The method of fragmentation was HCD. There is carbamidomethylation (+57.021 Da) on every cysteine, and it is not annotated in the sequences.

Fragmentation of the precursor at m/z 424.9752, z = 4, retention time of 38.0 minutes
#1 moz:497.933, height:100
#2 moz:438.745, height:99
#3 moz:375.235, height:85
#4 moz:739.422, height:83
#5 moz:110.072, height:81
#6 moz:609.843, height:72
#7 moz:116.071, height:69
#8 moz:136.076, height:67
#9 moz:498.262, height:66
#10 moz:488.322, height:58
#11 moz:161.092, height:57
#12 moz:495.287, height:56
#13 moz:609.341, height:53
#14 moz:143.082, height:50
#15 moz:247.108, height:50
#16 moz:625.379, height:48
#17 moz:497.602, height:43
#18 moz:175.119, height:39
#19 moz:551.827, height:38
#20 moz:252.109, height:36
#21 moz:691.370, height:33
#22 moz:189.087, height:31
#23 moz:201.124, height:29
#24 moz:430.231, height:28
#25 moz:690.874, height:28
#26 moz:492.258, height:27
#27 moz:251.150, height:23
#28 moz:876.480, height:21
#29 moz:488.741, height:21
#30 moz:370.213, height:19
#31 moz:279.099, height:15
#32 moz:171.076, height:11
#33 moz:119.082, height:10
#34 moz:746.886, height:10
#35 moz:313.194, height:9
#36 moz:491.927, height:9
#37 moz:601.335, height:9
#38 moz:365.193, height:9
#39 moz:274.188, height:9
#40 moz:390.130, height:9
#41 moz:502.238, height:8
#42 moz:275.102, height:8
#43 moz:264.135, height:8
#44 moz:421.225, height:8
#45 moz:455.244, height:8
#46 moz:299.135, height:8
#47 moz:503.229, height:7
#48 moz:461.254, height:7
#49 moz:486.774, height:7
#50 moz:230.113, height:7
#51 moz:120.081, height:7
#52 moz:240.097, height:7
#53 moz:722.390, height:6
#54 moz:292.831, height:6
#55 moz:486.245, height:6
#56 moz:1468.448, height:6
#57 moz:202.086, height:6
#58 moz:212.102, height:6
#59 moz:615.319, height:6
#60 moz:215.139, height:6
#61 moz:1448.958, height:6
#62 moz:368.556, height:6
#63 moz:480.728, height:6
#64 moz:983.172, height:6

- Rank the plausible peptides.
  1. STQYDLLHNHLTVR (99%)

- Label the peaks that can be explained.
  immonium H = 110.072, immonium Y = 136.076, a2 = 161.092, b2-H2O = 171.076, y1 = 175.119, b2 = 189.087, TV internal = 201.124, TQ-H2O internal = 212.102, LT internal = 215.139, TQ internal = 230.113, LH internal = 251.150, HN internal = 252.109, y2 = 274.188, YD internal = 279.099, y7³⁺ = 292.831, b3-H2O = 299.135, y5²⁺ = 313.194, LHN internal = 365.193, y6²⁺ = 370.213, y3 = 375.235, y7-NH3²⁺ = 430.231, y7²⁺ = 438.745, y8-NH3²⁺ = 486.774, y4 = 488.322, y8²⁺ = 495.287, y9²⁺ = 551.827, y10²⁺ = 609.341, y10²⁺ 13C = 609.843, y5 = 625.379, y11²⁺ = 690.874, y11²⁺ 13C = 691.370, y6-NH3 = 722.390, y6 = 739.422, y7 = 876.480

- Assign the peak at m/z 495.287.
  The peak at m/z 495.287 belongs to y8²⁺, i.e. the last 8 residues (LHNHLTVR), charge 2+.